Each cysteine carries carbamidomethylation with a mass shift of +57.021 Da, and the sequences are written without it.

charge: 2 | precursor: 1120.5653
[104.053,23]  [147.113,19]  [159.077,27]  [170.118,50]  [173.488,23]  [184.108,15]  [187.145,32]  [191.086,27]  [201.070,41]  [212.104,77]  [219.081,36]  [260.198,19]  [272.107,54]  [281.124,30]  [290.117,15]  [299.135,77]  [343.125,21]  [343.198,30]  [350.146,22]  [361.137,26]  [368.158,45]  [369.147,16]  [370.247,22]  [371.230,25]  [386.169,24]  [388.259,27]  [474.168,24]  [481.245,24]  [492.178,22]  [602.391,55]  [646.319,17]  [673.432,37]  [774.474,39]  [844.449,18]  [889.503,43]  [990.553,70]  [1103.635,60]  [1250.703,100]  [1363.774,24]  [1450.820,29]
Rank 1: MSASDPNSSIFLTDTAK[hydroxyisobutyryl]QIK
Match confidence: strong, 90%
Modifications: hydroxyisobutyrylation on K17; Precursor error: +5.3 ppm; Explained intensity: 80%; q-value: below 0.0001; Order taken from the database: M1-S2, S4-D5, P6-S8, S9-I10
Interpreted peaks:
* 1250.70 = y10+
* 212.10 = int. PN
* 299.14 = int. PNS
* 990.55 = y8+
* 1103.64 = y9+
* 602.39 = y4+
* 272.11 = b3-H2O+
* 889.50 = y7+
* 201.07 = b2-H2O+
* 774.47 = y6+
* 673.43 = y5+
* 219.08 = b2+
* 343.20 = int. K[hydroxyisobutyryl]Q
* 281.12 = int. PNS-H2O
* 1450.82 = y12+
* 191.09 = a2+
* 388.26 = y3+
* 159.08 = int. SA
* 361.14 = int. SASD
* 371.23 = y3-NH3+
* 474.17 = b5-H2O+
* 386.17 = int. PNSS
* 104.05 = immonium M
* 370.25 = y3-H2O+
* 492.18 = b5+
* 260.20 = y2+
* 147.11 = y1+
* 646.32 = int. PNSSIF
* 184.11 = int. PN-CO
* 290.12 = b3+

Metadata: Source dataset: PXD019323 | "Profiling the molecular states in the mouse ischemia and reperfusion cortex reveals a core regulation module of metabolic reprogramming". Species of origin: Mus musculus. The sample was digested using trypsin. The instrument was Q Exactive Plus, and the fragmentation method was HCD.